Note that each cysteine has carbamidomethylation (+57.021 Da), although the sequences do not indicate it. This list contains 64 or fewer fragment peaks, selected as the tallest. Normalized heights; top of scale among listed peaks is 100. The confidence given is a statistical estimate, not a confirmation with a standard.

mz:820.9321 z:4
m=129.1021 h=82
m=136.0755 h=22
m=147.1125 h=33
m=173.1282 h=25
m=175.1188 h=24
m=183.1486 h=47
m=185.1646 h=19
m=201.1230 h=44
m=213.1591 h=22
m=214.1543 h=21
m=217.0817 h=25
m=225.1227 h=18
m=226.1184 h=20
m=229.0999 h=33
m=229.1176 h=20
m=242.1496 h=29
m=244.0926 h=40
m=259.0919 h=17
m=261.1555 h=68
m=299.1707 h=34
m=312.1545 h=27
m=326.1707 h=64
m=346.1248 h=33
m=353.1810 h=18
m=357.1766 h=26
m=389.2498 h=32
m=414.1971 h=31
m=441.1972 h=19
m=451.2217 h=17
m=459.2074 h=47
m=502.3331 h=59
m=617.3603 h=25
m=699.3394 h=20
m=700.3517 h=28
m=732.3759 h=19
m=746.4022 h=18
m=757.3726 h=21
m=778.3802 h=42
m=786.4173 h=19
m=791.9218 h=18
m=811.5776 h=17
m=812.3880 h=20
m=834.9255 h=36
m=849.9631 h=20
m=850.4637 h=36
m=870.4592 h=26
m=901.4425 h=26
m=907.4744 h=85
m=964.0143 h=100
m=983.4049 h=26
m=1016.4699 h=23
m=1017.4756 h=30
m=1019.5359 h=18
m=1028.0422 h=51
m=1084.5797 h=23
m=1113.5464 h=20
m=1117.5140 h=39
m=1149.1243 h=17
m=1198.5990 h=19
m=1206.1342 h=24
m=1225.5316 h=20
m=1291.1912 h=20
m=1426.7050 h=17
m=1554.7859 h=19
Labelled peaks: y1 +K 147.1125, y2 +N 261.1555, y3 +K 389.2498, y4 +L 502.3331, y5 +D 617.3603, y6 +E 746.4022, y14(2+) 849.9631, y15(2+) +D 907.4744, y16(2+) +L 964.0143, y17(2+) +Q 1028.0422, y18(2+) +L 1084.5797, y20(2+) +DQ 1206.1342, y22(2+) +GL 1291.1912, b2 +LS 201.1230, b4 +EE 459.2074, b6 +LQ 700.3517, b7 +G 757.3726, b8 +L 870.4592, b10 +DQ 1113.5464, y1-H2O 129.1021, y17-NH3(2+) 1019.5359, b3-H2O 312.1545, b4-H2O 441.1972, a2 173.1282, int. VL-CO 185.1646, int. VL 213.1591, int. LQ-CO 214.1543, int. SE 217.0817, int. LD 229.1176, int. LQ 242.1496, int. DQ 244.0926, int. EE 259.0919, int. LQG 299.1707, int. SEE 346.1248, int. LDQ 357.1766, int. QGLD 414.1971, y14(2+) isotope 850.4637
Candidate: LSEELQGLDQLQLDNDVLRQQVEDLKNK (0.99)
Chemical formula: C139H234N40O51 | Theoretical neutral mass: 3279.6947 Da | Matched intensity: 65% | Bonds covered: 16 of 27 | Source protein: Upstream stimulatory factor 1 (USF1, P22415) | Precursor neutral mass: 3279.699 Da | Stretches of unproven order: L1-S2, L5-Q6, D9-Q10, N15-V22

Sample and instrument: The sample was taken from Homo sapiens. Conditions of this sample: clinical group: histologically normal; time: fetal; material: ovary; extract: basic reversed-phase peptide fractionation; method: basic reversed-phase fractionation, LTQ Orbitrap Elite; fraction: 21. Enzyme: trypsin. Method used for fragmentation: HCD.